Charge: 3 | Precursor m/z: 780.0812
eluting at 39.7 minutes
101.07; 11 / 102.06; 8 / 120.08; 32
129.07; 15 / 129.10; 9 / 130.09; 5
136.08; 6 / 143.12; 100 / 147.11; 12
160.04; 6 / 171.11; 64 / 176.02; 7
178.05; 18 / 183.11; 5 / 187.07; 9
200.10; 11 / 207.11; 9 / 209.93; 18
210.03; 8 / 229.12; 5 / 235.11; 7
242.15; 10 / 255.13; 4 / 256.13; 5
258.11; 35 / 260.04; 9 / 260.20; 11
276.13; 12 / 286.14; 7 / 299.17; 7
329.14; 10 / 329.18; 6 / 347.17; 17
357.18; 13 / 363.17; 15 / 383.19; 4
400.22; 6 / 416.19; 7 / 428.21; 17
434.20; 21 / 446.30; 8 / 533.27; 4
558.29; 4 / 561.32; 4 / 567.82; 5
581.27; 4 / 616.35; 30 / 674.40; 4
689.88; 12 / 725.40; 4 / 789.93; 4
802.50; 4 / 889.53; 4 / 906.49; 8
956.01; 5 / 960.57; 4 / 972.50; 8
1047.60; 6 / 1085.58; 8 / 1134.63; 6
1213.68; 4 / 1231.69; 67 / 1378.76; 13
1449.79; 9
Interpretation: AVAGEVSFQAFPSSASKLDSVLK (0.99)
Chemical formula: C105H168N26O34
Monoisotopic mass: 2337.2216 Da
Error: +0.1 ppm
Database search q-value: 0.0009
Species: Macrostomum lignano
Precursor neutral mass: 2337.222 Da
Residues the ladder does not order: A1-V2, S7-Q9, S20-V21
Explained peaks: 101.07 imm Q, 102.06 imm E, 120.08 imm F, 129.07 int. AG, 129.10 y1-18, 130.09 y1-17, 143.12 a2, 147.11 y1, 171.11 b2, 187.07 int. GE, 200.10 int. QA, 207.11 int. SF-28, 229.12 int. EV, 235.11 int. SF, 242.15 b3, 258.11 int. AGE, 260.20 y2, 276.13 int. FQ, 286.14 int. GEV, 299.17 b4, 347.17 int. FQA, 357.18 int. VAGE, 363.17 int. SFQ, 400.22 a5, 428.21 b5, 434.20 int. SFQA, 446.30 y4, 558.29 int. PSSASK, 561.32 y5, 567.82 y11(2+), 616.35 y12(2+), 674.40 y6, 689.88 y13(2+), 725.40 y14(2+), 802.50 y7, 889.53 y8, 906.49 y17(2+), 956.01 y18(2+), 960.57 y9, 1047.60 y10, 1134.63 y11, 1213.68 y12-18, 1231.69 y12, 1378.76 y13, 1449.79 y14

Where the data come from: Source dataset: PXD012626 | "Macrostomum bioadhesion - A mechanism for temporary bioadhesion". The material is from Macrostomum lignano. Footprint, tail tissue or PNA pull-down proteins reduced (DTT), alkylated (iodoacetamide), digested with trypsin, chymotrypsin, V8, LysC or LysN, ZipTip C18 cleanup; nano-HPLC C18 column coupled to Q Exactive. The sample: strain: DV1; material: adhesive footprints. Proteins were digested with trypsin. Mass spectrometer Q Exactive, fragmentation HCD.